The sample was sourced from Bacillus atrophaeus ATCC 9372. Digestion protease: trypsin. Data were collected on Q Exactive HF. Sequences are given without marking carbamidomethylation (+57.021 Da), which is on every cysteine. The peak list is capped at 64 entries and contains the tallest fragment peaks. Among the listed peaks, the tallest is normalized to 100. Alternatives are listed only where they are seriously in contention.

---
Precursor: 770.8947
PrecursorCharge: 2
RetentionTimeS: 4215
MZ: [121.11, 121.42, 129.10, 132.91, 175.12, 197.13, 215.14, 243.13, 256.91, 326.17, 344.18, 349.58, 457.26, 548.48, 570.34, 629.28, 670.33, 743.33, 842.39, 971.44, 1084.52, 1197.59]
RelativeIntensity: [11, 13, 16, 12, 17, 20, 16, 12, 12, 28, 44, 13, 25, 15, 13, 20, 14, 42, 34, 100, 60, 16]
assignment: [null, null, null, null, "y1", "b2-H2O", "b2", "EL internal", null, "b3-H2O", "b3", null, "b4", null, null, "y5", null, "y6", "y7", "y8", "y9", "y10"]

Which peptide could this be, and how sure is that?
1. LTELIEVNGMHER (near certain, 99%)

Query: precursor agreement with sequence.
The calculated value is m/z 770.8930, and the resulting error is +2.2 ppm.

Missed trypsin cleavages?
Missed sites: 0.